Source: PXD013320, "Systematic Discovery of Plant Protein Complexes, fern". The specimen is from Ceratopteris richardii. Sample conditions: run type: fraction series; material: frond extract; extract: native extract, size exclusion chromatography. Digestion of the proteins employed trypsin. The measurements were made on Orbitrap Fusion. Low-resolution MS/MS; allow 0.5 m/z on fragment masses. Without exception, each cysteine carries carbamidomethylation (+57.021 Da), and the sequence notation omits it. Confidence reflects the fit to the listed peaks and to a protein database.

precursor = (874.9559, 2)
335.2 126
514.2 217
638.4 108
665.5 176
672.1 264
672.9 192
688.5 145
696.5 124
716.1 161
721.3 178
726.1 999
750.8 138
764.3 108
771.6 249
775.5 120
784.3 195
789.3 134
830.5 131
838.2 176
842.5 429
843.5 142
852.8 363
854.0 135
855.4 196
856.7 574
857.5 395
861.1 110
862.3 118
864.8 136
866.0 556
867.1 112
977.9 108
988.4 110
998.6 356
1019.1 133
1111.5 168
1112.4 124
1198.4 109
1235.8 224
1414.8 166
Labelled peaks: y3 335.2, y6 638.4, y13 1235.8, b4 514.2, b7 771.6, b10 998.6, b11 1111.5, b14 1414.8, precursor-H2O 2+ 866.0, b11 13C 1112.4
Best match: LREDGSLVGALSTDTSK, probability 90%
PTMs: none
Molecular formula: C72H125N21O29
Monoisotopic mass: 1747.8952 Da
Precursor error: +1.2 ppm
Matched intensity: 26%
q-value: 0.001
From protein: Carbamoyl phosphate synthase small chain, chloroplastic (KP509_19G051900, A0A8T2SP07)
Residues: 166-182